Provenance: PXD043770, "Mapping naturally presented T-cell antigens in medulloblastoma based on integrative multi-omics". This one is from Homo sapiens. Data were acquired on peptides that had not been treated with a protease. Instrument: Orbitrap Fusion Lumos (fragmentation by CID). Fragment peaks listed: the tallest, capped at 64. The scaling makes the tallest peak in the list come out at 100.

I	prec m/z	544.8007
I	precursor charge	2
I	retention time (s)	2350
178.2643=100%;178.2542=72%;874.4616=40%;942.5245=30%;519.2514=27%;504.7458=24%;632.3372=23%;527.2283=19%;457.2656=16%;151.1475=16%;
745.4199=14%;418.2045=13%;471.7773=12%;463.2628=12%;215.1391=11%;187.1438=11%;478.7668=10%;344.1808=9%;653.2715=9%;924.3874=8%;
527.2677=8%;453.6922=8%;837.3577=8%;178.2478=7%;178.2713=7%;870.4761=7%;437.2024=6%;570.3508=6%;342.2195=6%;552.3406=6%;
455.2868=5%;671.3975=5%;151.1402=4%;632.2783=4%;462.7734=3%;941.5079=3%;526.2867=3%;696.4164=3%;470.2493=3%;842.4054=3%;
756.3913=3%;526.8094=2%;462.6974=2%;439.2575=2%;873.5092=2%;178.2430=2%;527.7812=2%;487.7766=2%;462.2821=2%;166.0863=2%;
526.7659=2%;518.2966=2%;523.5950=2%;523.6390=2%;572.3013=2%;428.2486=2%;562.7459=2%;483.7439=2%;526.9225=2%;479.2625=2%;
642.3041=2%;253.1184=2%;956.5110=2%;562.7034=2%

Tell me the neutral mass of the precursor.
The value is 1087.587 Da, the product of (m/z − 1.00728) and 2.

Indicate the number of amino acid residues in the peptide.
9 residues long.

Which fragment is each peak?
187.1438 a2+; 215.1391 b2+; 344.1808 b3+; 418.2045 y3+; 439.2575 b4-H2O+; 457.2656 b4+; 519.2514 y4+; 552.3406 b5-H2O+; 570.3508 b5+; 632.3372 y5+; 671.3975 b6+; 745.4199 y6+; 874.4616 y7+; 942.5245 b8+

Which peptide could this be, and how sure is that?
TIEIITDRQ
ID confidence: 0.99
Probably mixed in: RM[Oxidation]FSDPSSF (2+), giving 166.0863 y1+; 253.1184 y2+; 437.2024 y4+; 653.2715 b5+; 837.3577 b7+; 924.3874 b8+